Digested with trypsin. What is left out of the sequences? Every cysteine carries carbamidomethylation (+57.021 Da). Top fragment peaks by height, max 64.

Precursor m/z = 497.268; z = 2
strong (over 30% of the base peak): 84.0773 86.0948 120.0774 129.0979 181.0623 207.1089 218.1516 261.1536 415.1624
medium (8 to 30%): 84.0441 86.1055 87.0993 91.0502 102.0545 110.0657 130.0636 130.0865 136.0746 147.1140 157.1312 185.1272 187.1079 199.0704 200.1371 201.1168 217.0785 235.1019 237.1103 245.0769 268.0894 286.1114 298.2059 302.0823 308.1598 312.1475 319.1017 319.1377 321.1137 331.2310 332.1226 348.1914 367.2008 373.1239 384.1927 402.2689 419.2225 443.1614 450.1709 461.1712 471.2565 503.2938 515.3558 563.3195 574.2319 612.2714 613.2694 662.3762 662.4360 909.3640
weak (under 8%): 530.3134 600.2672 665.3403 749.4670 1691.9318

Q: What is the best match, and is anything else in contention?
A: EDSFLAIAK
Match probability: 0.99

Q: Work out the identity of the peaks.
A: 218.1516 [y2], 86.0948 [imm. L/I], 402.2689 [y4], 515.3558 [y5], 147.1140 [y1], 130.0865 [y1-NH3], 348.1914 [SFL internal], 84.0441 [imm. E-H2O], 217.0785 [a2], 331.2310 [y3], 87.0993 [imm. L/I iso1], 201.1168 [y2-NH3], 102.0545 [a1], 200.1371 [y2-H2O], 245.0769 [b2], 662.4360 [y6], 574.2319 [b5-H2O], 461.1712 [b4-H2O], 749.4670 [y7]

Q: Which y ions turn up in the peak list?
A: y1, y2, y3, y4, y5, y6 and y7.